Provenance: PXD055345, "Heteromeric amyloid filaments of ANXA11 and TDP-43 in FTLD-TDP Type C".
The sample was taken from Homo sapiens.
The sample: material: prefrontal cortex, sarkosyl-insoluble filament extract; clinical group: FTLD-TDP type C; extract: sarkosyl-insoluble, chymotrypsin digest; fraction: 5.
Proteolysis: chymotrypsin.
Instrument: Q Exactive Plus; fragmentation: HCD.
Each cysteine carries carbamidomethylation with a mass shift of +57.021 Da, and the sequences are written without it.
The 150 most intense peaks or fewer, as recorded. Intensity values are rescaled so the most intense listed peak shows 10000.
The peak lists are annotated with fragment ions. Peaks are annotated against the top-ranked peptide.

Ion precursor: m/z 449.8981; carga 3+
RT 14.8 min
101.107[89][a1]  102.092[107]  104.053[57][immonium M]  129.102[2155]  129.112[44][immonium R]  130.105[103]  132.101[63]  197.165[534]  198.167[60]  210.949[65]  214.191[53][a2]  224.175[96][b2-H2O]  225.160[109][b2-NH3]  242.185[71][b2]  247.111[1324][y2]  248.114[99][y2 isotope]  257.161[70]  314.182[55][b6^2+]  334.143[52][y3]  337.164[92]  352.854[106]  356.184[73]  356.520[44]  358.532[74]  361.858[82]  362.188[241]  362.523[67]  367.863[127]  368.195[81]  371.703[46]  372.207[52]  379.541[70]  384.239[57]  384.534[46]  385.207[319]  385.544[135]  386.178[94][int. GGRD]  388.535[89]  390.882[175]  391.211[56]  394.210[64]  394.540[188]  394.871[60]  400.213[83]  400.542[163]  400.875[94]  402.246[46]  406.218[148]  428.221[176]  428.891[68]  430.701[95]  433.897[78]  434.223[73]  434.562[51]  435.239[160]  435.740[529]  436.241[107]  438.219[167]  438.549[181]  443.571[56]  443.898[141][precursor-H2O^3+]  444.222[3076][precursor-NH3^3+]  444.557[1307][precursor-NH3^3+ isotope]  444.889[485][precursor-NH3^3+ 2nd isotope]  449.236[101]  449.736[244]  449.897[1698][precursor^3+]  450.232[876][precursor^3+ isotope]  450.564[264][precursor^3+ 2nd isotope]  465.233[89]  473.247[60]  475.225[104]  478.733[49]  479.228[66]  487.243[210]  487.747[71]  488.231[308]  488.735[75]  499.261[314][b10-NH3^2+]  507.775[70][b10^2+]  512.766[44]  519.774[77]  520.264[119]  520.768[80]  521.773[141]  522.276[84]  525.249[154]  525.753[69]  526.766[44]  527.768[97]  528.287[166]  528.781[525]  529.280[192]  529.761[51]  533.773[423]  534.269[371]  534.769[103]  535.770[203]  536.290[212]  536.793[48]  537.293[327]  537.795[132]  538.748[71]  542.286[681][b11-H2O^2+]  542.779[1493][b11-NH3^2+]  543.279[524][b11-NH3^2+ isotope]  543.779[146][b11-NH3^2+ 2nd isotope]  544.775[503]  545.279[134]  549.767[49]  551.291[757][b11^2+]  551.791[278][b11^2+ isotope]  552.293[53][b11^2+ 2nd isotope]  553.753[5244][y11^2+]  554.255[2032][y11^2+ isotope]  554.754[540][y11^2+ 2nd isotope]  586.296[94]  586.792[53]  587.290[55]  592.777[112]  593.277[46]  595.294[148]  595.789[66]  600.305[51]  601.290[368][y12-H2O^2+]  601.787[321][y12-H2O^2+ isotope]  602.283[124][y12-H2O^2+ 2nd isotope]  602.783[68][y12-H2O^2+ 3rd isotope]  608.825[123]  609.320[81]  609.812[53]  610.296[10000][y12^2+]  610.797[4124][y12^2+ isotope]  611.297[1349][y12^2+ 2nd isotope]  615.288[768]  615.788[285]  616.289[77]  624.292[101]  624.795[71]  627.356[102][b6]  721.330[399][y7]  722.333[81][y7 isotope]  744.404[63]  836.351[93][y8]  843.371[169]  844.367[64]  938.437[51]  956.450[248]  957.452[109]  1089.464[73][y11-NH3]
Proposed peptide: KLGGRDSRSGSPM
Posterior probability: 0.90
Modified residues: none; Chemical formula: C53H94N20O19S; Calculated mass: 1346.6725 Da; Precursor mass error: -0.0 ppm; Matched intensity: 70%; Bonds covered: 6 of 12; Observed mass: 1346.672 Da; Peptide ends: one end was not made by the enzyme